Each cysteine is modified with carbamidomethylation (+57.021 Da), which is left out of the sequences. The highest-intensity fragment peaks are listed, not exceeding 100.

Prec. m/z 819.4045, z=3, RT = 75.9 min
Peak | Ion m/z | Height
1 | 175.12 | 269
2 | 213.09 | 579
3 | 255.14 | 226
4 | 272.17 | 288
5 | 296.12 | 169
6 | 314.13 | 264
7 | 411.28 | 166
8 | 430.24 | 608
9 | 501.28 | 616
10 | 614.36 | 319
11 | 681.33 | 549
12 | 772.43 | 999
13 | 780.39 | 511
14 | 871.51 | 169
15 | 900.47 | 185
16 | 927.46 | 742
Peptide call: RSPQPDVFPDTTDEVSAIASAPR, probability 0.90
Chemical formula: C105H166N30O38
Error: -2.5 ppm
Share of listed intensity explained: 95%
Backbone bonds with an ion: 10 of 22
Precursor neutral mass: 2455.192 Da
Stretches of unproven order: R1-D6, P9-E14, S16-A17, S20-A21
What each peak is:
175.12	y1
213.09	internal-PD
255.14	y2-NH3
272.17	y2
296.12	internal-PDT-H2O
314.13	internal-PDT
430.24	y4
501.28	y5
614.36	y6
681.33	b6
772.43	y8
780.39	b7
871.51	y9
927.46	b8

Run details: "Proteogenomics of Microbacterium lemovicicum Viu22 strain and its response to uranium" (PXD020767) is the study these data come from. The origin of the sample is Microbacterium sp. LEw-1055. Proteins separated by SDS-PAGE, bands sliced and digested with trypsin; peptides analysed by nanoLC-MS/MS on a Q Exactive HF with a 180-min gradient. Sample details: strain: Viu22. The proteins were cleaved with trypsin. The data come from Q Exactive HF.